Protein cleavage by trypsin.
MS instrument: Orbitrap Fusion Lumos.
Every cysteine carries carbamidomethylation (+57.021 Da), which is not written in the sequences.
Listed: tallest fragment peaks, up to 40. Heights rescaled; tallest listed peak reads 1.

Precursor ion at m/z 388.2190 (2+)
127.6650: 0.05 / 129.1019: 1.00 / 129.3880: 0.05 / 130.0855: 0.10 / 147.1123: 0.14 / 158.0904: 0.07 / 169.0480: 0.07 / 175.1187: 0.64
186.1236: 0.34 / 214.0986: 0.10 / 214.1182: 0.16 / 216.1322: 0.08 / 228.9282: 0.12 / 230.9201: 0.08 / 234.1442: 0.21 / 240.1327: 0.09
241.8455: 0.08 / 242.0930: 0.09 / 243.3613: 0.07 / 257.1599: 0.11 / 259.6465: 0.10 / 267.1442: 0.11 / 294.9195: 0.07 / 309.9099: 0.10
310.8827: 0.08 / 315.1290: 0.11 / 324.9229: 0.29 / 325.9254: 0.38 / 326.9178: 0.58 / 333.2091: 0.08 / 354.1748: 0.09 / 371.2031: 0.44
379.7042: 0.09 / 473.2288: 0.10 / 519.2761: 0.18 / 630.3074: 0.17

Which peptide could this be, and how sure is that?
1) KQGEVSK | 0.95

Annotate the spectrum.
129.1019 = y1-18, 130.0855 = y1-17, 147.1123 = y1, 216.1322 = y2-18, 234.1442 = y2, 240.1327 = b2-17, 257.1599 = b2, 333.2091 = y3, 379.7042 = p-17^2+, 519.2761 = y5, 630.3074 = y6-17

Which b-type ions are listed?
b2.

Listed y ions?
y1, y2, y3 and y5.